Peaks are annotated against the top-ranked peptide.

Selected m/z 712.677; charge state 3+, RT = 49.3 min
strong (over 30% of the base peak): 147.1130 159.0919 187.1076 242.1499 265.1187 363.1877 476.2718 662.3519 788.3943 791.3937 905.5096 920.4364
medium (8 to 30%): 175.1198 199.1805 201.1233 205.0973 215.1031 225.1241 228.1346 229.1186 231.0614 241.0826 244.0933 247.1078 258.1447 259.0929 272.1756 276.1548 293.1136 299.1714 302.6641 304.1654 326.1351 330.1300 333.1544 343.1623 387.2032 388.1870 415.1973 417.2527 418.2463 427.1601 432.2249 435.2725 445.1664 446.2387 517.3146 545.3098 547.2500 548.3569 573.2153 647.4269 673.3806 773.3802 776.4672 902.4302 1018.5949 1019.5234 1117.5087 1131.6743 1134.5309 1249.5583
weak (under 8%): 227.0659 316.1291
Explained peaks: y3 at 363.1877, Imm-W at 159.0919, y7 at 920.4364, y4 at 476.2718, int(DV-CO) at 187.1076, y5 at 662.3519, b7 at 788.3943, y6 at 791.3937, b2 at 242.1499, y1 at 147.1130, b4 at 446.2387, int(GFV) at 304.1654, a4 at 418.2463, b3 at 299.1714, y10 at 1249.5583, b5 at 545.3098, int(DV) at 215.1031, int(QD) at 244.0933, int(EE) at 259.0929, int(VQD) at 343.1623, b10 at 1117.5087, y2-H2O at 258.1447, int(VQ) at 228.1346, int(DVD) at 330.1300, int(GF) at 205.0973, int(QGFV) at 432.2249, int(QGF) at 333.1544, y7-H2O at 902.4302, y2 at 276.1548, int(WIS) at 387.2032, a5 at 517.3146, int(IS) at 201.1233, int(DD) at 231.0614, y9 at 1134.5309, int(VE) at 229.1186, b2-NH3 at 225.1241, y6-H2O at 773.3802, int(EE-H2O) at 241.0826, int(EW) at 316.1291
Sequence: LQGFVQDVDDVEEWISEK
Est. probability: 0.99
Modifications: none | Molecular formula: C95H142N22O34 | Theoretical neutral mass: 2135.0059 Da | Protein: Spectrin beta chain (EmuJ_000849000, A0A068YF82) | Position in protein: 1268-1285 | Organism: Echinococcus multilocularis | Order not fixed by the main ion series: L1-Q2, Q6-D7

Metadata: The sample was taken from Echinococcus multilocularis. Conditions of this sample: material: metacestode vesicle tissue; method: nanoLC C18, Q Exactive, data-dependent label-free. Peptides were generated by digestion with trypsin. For these spectra the fragmentation method was HCD.